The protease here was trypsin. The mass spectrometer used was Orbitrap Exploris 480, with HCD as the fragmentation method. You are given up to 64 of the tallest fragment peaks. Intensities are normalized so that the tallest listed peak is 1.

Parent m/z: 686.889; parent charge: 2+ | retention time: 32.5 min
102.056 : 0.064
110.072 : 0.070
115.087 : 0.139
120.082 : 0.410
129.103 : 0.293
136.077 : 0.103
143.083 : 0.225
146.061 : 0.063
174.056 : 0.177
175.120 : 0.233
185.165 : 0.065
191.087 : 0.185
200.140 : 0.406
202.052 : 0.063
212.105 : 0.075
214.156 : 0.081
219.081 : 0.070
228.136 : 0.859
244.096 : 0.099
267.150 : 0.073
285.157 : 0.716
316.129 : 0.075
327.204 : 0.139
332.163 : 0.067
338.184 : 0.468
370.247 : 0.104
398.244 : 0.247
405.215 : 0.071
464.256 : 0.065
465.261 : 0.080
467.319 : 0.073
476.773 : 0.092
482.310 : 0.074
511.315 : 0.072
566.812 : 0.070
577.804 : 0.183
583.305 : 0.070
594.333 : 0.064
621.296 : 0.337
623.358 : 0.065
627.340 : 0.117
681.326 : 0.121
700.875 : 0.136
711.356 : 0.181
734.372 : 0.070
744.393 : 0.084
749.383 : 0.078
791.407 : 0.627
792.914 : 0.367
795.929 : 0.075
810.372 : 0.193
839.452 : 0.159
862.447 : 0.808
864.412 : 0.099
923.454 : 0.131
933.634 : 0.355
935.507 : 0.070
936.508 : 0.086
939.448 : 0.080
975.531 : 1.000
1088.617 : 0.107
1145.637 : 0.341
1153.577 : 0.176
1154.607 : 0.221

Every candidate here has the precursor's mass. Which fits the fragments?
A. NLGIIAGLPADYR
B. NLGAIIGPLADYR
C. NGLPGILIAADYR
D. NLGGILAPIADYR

NLGIIAGLPADYR (A).

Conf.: 99%
Assignments: 136.077: Imm-Y; 175.120: y1; 200.140: a2; 228.136: b2; 267.150: b3-H2O; 285.157: b3; 338.184: y2; 370.247: a4; 398.244: b4; 621.296: y5; 791.407: y7; 862.447: y8; 975.531: y9; 1088.617: y10; 1145.637: y11